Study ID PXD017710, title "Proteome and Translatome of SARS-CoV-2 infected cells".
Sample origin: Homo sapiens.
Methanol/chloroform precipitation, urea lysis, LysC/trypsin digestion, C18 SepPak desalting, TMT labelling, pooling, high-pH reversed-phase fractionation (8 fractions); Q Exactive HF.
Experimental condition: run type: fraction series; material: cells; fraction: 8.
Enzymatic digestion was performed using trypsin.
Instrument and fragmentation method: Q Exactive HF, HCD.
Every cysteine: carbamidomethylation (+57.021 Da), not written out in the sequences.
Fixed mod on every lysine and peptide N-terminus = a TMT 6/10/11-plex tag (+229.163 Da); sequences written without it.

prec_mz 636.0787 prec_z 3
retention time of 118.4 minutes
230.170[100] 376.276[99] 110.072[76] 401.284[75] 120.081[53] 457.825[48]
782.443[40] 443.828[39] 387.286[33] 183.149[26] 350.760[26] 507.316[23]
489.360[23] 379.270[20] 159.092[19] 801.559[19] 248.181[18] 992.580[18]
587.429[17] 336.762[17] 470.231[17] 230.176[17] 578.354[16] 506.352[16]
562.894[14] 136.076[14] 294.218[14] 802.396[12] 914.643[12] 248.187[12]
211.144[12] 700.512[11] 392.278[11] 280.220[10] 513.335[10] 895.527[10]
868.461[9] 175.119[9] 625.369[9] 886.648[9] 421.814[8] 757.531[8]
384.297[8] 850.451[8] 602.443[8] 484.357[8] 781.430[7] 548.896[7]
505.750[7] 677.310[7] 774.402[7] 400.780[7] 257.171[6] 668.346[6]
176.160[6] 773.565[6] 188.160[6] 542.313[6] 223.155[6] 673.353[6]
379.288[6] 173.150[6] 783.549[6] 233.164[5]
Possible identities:
- KLTLPLFGAMK	99%
PTMs: only the fixed ones | Molecular formula: C82[13C]12H159N16[15N]3O19S | Error: +2.6 ppm | Explained intensity: 57% | Bond coverage: 9 of 10 | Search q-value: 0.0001 | Protein's organism: Homo sapiens | Neutral mass: 1905.214 Da | Order not fixed by the main ion series: F7-G8
Ion assignments: [(120.081, "imm(F)"), (183.149, "internal-LP-CO"), (211.144, "internal-LP"), (230.170, "intact tag"), (294.218, "b1++"), (350.760, "b2++"), (376.276, "y1"), (392.278, "b3-H2O++"), (401.284, "b3++"), (457.825, "b4++"), (506.352, "b5++"), (507.316, "y2"), (562.894, "b6++"), (578.354, "y3"), (587.429, "b1"), (700.512, "b2"), (773.565, "a3"), (782.443, "y5"), (783.549, "b3-H2O"), (801.559, "b3"), (886.648, "a4"), (895.527, "y6"), (914.643, "b4"), (992.580, "y7")]